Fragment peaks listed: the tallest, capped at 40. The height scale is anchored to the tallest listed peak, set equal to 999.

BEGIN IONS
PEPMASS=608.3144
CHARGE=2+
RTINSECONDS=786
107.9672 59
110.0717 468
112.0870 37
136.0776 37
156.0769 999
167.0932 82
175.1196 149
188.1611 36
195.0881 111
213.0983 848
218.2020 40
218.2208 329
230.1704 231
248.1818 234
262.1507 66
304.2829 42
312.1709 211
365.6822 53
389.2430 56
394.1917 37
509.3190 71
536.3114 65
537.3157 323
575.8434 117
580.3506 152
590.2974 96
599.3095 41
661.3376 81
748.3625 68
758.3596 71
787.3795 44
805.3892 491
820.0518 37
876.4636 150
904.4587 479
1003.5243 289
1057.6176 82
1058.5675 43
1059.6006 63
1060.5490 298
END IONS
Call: [TMT6plex]-GSESASGVVGH (confidence 99%)
Monoisotopic mass: 1214.6094 Da | Error: +4.0 ppm | Matched intensity: 68% | Measured neutral mass: 1214.614 Da | Order taken from the database: G1-S4
Peak assignments: 156.0769 [y1]; 213.0983 [y2]; 805.3892 [b7]; 904.4587 [b8]; 110.0717 [imm(H)]; 1060.5490 [b10]; 1003.5243 [b9]; 230.1704 [whole tag]; 312.1709 [y3]; 876.4636 [a8]; 195.0881 [y2-H2O]; 590.2974 [b4]; 661.3376 [b5]; 748.3625 [b6]; 787.3795 [b7-H2O]; 599.3095 [precursor-H2O^2+]

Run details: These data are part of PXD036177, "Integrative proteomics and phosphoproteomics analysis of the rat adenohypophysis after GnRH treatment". This sample is of Rattus norvegicus origin. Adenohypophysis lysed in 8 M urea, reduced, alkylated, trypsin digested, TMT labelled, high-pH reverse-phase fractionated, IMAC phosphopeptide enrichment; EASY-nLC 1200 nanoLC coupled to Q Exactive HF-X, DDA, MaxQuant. Protease for the digest: trypsin. Precursor fragmentation: HCD.